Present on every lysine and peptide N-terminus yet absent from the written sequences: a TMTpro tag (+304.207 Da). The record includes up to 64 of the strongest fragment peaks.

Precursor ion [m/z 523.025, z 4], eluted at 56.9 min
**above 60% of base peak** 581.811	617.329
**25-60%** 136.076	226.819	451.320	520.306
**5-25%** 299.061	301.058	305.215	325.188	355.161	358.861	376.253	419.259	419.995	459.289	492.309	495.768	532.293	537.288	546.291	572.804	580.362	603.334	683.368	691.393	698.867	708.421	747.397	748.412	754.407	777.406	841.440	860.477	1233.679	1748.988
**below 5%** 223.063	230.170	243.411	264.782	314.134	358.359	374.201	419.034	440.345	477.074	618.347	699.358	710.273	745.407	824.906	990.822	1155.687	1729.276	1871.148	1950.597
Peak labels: 451.32 y1 +K, 580.36 y2 +E, 708.42 y3 +Q, 419.26 b1 +N, 520.31 b2 +T, 683.37 b3 +Y, 754.41 b4 +A, 841.44 b5 +S, 691.39 y3-17, 492.31 a2, 314.13 internal-SPE, 355.16 internal-PEQ, 136.08 immonium Y, 305.22 intact tag
Putative peptide: NTYASPEQWQEK
Estimated confidence: 99%
Calculated mass: 2088.0773 Da; Share of listed intensity explained: 30%; Precursor neutral mass: 2088.071 Da

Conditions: Proteolysis was carried out with trypsin. Instrument | Orbitrap Fusion Lumos.